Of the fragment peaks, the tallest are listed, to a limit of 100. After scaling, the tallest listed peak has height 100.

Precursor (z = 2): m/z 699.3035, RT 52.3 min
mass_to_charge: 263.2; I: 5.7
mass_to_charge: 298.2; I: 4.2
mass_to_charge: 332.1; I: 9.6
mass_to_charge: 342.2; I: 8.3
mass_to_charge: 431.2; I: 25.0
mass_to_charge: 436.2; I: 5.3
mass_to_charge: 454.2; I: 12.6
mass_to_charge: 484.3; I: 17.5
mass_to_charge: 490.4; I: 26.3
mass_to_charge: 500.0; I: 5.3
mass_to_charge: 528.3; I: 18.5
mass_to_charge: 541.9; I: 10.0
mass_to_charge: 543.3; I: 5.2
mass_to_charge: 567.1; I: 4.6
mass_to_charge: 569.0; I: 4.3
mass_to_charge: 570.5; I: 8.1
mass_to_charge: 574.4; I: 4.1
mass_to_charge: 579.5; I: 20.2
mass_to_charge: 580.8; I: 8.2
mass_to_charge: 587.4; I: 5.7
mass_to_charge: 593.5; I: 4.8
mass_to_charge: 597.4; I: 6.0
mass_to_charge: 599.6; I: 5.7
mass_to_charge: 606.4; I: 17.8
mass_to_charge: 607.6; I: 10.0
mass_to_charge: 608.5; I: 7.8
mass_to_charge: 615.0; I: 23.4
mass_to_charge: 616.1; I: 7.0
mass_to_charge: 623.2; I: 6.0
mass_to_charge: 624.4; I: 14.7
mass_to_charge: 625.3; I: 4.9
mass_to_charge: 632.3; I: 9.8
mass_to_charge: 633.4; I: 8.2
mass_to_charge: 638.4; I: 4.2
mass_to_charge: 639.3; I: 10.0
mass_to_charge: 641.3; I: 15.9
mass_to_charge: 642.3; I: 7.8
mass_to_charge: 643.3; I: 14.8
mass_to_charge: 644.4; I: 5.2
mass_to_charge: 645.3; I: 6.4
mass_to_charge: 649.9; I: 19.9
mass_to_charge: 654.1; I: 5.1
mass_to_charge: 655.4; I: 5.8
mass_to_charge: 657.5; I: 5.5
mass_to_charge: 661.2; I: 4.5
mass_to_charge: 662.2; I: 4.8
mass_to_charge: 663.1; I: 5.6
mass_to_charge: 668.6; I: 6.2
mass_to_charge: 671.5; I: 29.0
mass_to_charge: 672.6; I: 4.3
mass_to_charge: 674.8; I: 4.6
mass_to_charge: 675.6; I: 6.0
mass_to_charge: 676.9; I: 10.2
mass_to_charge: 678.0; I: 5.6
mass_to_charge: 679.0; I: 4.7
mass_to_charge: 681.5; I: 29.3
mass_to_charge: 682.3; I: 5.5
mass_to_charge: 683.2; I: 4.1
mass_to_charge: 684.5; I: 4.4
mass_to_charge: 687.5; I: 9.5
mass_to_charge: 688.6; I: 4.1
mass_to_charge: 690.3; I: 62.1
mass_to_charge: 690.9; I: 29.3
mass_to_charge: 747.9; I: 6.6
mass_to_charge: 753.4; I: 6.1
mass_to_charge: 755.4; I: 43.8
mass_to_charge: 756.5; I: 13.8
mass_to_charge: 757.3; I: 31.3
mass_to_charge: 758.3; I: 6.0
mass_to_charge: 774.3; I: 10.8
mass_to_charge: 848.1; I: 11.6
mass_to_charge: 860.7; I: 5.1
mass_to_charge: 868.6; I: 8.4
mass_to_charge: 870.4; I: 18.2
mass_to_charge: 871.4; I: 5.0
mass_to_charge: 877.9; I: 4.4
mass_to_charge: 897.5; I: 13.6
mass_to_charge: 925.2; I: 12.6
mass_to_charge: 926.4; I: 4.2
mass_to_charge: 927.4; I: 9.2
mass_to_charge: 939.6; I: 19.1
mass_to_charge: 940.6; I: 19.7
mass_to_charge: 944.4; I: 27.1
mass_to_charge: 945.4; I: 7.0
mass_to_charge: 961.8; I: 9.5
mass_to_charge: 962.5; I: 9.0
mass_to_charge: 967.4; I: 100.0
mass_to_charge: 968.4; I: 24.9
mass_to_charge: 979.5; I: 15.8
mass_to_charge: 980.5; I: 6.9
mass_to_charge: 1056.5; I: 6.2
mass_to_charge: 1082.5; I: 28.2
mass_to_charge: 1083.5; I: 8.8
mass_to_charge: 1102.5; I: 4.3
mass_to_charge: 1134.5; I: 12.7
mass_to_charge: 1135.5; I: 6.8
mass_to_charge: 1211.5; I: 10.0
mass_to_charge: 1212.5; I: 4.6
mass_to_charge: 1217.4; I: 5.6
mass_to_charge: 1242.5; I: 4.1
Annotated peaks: b3-H2O+ (298.2), y2+ (342.2), b4+ (431.2), y3-NH3+ (454.2), y8++ (484.3), y4+ or b5+ (528.3), y9++ (541.9), y10++ (606.4), b6+ (641.3), b6+ isotope (642.3), y5+ (643.3), y5+ isotope (644.4), y11++ (649.9), precursor-H2O++ (690.3), b7+ (755.4), b7+ isotope (756.5), y6+ (757.3), y6+ isotope (758.3), y7+ or b8+ (870.4), b9+ (927.4), y8+ (967.4), y8+ isotope (968.4), b10+ (1056.5), y9+ (1082.5), y9+ isotope (1083.5), y10+ (1211.5), y10+ isotope (1212.5), b11+ (1242.5)
Best candidate: VSEDPINDGEWH (prob. 0.99)
Theoretical neutral mass: 1396.5895 Da; Error: +2.1 ppm; Share of listed intensity explained: 45%; Cleavages seen: 9 of 11; Protein match: Basement membrane-specific heparan sulfate proteoglycan core protein (HSPG2, P98160); Location: 4283-4294; Precursor neutral mass: 1396.592 Da; Peptide ends: one end was not made by the enzyme; Order taken from the database: P5-I6, D8-G9

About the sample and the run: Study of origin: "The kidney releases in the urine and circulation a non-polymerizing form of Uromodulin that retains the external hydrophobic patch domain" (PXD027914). Sampled organism(s): Homo sapiens. Sample details: method: Orbitrap Fusion Lumos, chymotrypsin digest, CID. Peptides were produced with chymotrypsin as the protease. MS/MS fragmentation: CID. Fragment tolerance: 0.5 m/z.